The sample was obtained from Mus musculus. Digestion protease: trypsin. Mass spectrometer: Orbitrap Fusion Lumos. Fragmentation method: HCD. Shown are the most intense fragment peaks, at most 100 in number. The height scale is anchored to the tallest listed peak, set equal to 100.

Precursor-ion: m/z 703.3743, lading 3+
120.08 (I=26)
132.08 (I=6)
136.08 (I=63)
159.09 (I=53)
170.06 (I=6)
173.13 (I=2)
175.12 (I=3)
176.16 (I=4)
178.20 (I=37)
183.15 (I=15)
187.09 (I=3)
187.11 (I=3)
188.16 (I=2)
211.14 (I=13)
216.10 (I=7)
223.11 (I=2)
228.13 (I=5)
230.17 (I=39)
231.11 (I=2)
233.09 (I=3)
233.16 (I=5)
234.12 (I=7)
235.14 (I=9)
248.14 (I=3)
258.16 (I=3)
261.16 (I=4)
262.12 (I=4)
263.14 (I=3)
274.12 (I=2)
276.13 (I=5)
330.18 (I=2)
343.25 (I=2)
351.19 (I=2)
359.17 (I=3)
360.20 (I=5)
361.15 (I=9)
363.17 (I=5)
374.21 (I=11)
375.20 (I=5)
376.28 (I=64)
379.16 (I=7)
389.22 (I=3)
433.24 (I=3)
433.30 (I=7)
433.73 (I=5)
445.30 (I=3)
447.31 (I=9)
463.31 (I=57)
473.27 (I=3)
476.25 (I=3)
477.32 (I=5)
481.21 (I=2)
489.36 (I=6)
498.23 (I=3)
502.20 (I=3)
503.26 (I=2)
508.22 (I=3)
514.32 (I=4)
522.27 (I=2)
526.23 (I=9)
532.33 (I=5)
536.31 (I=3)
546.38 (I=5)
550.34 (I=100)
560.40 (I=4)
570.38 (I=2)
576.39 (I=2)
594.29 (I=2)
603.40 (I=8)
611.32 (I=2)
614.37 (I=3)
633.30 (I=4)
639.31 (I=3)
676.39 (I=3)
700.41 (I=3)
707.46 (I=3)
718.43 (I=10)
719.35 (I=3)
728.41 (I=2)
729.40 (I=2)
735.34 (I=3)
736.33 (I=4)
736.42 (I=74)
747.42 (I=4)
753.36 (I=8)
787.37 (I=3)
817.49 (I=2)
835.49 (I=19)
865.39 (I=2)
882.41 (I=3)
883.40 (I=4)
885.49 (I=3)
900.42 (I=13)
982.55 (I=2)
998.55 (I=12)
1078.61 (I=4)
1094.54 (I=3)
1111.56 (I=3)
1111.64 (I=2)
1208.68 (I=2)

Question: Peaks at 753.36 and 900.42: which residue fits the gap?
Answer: For a gap of 147.06, the match is phenylalanine (F), with residue mass 147.07.

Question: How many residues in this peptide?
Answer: A total of 15 residues.

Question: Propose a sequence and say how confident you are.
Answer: YSQFINFPIYVWSSK[TMT6plex], 99%

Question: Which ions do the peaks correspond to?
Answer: 550.34 -> y3, 736.42 -> y4, 376.28 -> y1, 136.08 -> Imm-Y, 463.31 -> y2, 159.09 -> Imm-W, 230.17 -> intact tag, 120.08 -> Imm-F, 835.49 -> y5, 183.15 -> int PI-CO, 900.42 -> b7, 211.14 -> int PI, 998.55 -> y6, 374.21 -> int PIY, 361.15 -> b3-H2O, 235.14 -> int YV-CO, 526.23 -> b4, 753.36 -> b6, 216.10 -> int SQ, 234.12 -> int NF-CO, 379.16 -> b3, 363.17 -> int SQF, 276.13 -> int QF, 375.20 -> int FIN, 233.16 -> int FI-CO, 228.13 -> int IN, 360.20 -> y4-NH3 2+, 532.33 -> y3-H2O, 736.33 -> b6-NH3, 262.12 -> int NF, 883.40 -> b7-NH3, 261.16 -> int FI, 882.41 -> b7-H2O, 498.23 -> a4, 735.34 -> b6-H2O, 359.17 -> int NFP, 639.31 -> b5, 263.14 -> int YV, 389.22 -> int QFI, 473.27 -> int PIYV, 233.09 -> b2-H2O, 476.25 -> int SQFI, 508.22 -> b4-H2O, 248.14 -> int QF-CO, 445.30 -> y2-H2O, 223.11 -> a2, 1208.68 -> y8, 611.32 -> a5, 522.27 -> int FINF, 1111.64 -> y7, 503.26 -> int QFIN, 274.12 -> int WS